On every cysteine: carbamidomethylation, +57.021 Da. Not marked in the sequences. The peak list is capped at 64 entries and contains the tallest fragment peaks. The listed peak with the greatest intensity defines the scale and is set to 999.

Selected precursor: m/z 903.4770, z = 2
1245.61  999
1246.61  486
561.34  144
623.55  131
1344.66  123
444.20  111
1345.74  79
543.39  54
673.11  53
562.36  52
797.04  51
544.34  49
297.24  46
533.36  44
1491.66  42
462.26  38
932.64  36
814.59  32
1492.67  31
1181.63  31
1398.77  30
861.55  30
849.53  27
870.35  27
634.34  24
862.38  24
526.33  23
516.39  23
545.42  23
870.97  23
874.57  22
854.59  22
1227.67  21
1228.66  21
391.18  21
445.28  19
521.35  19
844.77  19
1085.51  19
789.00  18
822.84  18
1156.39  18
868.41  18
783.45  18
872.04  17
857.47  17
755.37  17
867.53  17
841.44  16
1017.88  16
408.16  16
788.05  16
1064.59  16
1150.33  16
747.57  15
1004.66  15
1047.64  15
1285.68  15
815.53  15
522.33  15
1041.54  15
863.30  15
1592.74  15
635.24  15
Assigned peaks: y3 +NM[+15.9949]K at 408.16; y5 +LL at 634.34; y7 +NL at 861.55; y8 +A at 932.64; y11 +PTD at 1245.61; y11++ at 623.55; y12 +V at 1344.66; y12++ at 673.11; y13 +F at 1491.66; y14++ +T at 797.04; b4 at 462.26; b5 +V at 561.34; b8 +PTD at 874.57; b12 at 1285.68; b13 +L at 1398.77; y3-NH3 at 391.18; y11-H2O at 1227.67; b3-H2O at 297.24; b4-H2O at 444.20; b5-H2O at 543.39; b10-H2O at 1041.54; a5 at 533.36; b5 M+1 at 562.36; y11 M+1 at 1246.61; y12 M+1 at 1345.74; y13 M+1 at 1492.67
Candidates:
#1 NVTFVPTDANLLLNM[+15.9949]K [99%]
Mods: oxidation on M15
Calculated monoisotopic mass: 1804.9393 Da
Precursor mass error: +0.1 ppm
Backbone bonds with an ion: 9 of 15
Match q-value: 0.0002
Species: Trypanosoma cruzi
Measured neutral mass: 1804.939 Da

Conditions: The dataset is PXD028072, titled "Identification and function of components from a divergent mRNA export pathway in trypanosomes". Organism of origin: Trypanosoma cruzi Dm28c. Digestion of the proteins employed trypsin. Instrument | LTQ Orbitrap XL ETD. The fragment scans are low resolution (about ±0.5 m/z).